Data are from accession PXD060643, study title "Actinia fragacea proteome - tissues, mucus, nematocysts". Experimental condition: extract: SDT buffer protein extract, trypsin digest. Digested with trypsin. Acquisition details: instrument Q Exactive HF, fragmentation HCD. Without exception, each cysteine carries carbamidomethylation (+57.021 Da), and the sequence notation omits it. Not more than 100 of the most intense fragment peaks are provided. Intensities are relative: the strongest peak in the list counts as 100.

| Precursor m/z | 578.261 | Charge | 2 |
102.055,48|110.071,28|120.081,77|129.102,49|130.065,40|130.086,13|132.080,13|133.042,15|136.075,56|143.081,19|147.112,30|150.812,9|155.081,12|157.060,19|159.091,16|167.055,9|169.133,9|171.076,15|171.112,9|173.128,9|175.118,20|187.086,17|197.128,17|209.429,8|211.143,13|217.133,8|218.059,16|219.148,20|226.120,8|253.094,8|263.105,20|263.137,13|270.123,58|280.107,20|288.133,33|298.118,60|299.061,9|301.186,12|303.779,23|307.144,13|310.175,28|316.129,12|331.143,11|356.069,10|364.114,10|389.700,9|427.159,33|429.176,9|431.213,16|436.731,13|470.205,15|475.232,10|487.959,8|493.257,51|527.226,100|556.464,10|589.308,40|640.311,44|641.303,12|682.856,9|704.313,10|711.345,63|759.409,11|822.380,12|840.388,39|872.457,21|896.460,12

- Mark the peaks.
  147.112 [y1+] | 310.175 [y2+] | 470.205 [y3+] | 527.226 [y4+] | 640.311 [y5+] | 711.345 [y6+] | 840.388 [y7+] | 316.129 [b2+] | 129.102 [y1-H2O+] | 130.086 [y1-NH3+] | 822.380 [y7-H2O+] | 298.118 [b2-H2O+] | 427.159 [b3-H2O+] | 102.055 [a1+] | 288.133 [a2+] | 331.143 [LGC internal] | 133.042 [C(cam) immonium] | 136.075 [Y immonium] | 159.091 [W immonium]

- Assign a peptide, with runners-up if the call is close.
    EWEALGCYK (prob. 0.99)

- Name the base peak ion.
  m/z 527.226, ion y4+, the last 4 residues (GCYK), charge 1+.

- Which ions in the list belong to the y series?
  y1, y2, y3, y4, y5, y6 and y7.

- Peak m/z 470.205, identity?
  m/z 470.205, ion y3+, the last 3 residues (CYK), charge 1+.

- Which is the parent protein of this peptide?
  Hemicentin-1-like (LOC116297261, A0A6P8I0R0, Actinia tenebrosa), residues 21 to 29 (other genes whose proteins hold it: 1).